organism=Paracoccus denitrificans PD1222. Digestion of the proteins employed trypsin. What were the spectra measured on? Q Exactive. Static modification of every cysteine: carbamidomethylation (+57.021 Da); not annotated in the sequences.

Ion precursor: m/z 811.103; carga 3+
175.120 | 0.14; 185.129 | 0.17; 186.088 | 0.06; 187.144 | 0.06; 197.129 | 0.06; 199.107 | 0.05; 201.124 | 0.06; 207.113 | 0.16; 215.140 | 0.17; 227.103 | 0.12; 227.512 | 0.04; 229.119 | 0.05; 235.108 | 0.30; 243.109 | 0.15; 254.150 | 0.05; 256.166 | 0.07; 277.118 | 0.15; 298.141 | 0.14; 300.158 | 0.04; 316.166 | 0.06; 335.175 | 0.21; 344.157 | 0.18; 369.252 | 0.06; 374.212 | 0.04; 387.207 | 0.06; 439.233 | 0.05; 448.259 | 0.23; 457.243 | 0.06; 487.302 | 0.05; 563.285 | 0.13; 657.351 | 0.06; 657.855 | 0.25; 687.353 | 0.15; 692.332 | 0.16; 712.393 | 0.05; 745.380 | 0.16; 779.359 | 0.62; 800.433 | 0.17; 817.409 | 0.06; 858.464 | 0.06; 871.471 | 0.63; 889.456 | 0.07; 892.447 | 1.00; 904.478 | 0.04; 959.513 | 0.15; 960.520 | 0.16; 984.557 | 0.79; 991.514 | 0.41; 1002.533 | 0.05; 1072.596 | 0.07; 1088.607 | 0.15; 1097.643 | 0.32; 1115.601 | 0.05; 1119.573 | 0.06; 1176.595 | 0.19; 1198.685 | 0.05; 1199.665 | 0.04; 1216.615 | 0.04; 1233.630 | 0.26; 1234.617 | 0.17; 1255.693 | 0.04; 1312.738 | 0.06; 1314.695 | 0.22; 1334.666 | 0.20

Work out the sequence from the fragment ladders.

The precursor at m/z 811.103, charge 3+, has a neutral mass of 2430.287 Da.

The y series goes from the C-terminus, and its starting value is water plus a proton (19.018):
y? 335.175: +316.157 = a gap, not read here
y? 448.259: +113.084 = L/I
y? 563.285: +115.026 = D
y? 692.332: +129.047 = E
y? 779.359: +87.027 = S
y? 892.447: +113.088 = L/I
y? 991.514: +99.067 = V
y? 1119.573: +128.059 = Q
y? 1176.595: +57.022 = G
y? 1233.630: +57.035 = G
y? 1334.666: +101.036 = T
From the last y ion to the intact peptide (MH+): 1096.63 = a gap, not read here

b series read N-terminus first; origin at a proton (1.007):
b? 687.353: +686.346 = a gap, not read here
b? 800.433: +113.080 = L/I
b? 871.471: +71.038 = A
b? 984.557: +113.086 = L/I
b? 1097.643: +113.086 = L/I
b? 1198.685: +101.042 = T
b? 1312.738: +114.053 = a mass that would fit N, or G + G

The steps fix [686.346]LALLTGGQVLSEDL[316.157], where a mass stands for residues that they leave open. L is written for L/I.

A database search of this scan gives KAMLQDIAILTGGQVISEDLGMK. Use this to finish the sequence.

The gap of 686.346 is KAMLQD, calculated 686.342.
The gap of 316.157 is GMK, calculated 316.157.
Peptide mass: 2430.286 Da (calculated).

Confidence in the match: 99%
Labelled peaks: {"y8": 892.447, "b9": 984.557, "b8": 871.471, "y7": 779.359, "y9": 991.514, "b10": 1097.643, "y12": 1233.630, "y4": 448.259, "y3": 335.175, "y13": 1334.666, "y11": 1176.595, "internal TGGQ": 344.157, "internal LT": 215.140, "b7": 800.433, "y6": 692.332, "b6": 687.353, "internal GGQ": 243.109, "y5": 563.285, "internal LT-CO": 187.144, "internal IS": 201.124, "internal LT-H2O": 197.129, "y10": 1119.573, "internal GQ": 186.088, "b13": 1312.738, "b11": 1198.685, "b14-NH3++": 712.393, "internal DI": 229.119, "internal DIA": 300.158}
Probably mixed in: ALMALADEVAAGGNALTIEEIAQR (3+), giving y1 175.120, b2 185.129, y3 374.212, b4 387.207, y4 487.302, y6 745.380, y7 858.464, y8 959.513, y9 1072.596, y12 1314.695